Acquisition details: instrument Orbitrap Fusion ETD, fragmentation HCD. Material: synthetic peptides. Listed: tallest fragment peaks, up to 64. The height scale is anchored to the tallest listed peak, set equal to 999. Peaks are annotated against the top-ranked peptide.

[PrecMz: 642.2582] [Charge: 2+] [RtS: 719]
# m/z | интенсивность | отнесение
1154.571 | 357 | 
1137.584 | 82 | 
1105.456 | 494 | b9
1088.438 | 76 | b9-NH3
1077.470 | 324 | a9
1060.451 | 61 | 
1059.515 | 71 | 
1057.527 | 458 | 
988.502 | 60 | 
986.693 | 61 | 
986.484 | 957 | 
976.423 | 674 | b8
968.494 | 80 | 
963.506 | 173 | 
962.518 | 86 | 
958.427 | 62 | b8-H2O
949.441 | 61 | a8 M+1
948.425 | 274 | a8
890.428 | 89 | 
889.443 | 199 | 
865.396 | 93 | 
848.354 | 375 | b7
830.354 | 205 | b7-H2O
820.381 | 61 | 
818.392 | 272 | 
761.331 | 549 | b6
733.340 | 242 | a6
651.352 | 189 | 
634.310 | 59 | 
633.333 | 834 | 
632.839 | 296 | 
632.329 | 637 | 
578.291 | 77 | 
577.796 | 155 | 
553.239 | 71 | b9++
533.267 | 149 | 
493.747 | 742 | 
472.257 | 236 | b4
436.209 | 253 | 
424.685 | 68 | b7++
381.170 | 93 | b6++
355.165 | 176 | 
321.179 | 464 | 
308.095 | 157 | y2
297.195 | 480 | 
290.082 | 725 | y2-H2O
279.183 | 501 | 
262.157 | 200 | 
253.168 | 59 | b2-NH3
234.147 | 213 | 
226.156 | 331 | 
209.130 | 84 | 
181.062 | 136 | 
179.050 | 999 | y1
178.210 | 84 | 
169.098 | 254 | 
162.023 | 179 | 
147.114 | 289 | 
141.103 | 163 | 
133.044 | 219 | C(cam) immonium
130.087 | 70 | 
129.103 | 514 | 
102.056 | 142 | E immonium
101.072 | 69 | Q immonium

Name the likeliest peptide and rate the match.
LRSDC[+57.0215]ESQEC[+57.0215]
ID confidence: 0.99
Other possibilities: none

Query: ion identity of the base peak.
m/z 179.050: y1, the last residue (C), charge 1+.

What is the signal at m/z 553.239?
The peak at m/z 553.239 is b9++: the first 9 residues (LRSDCESQE), charge 2+.

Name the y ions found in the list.
y1 and y2.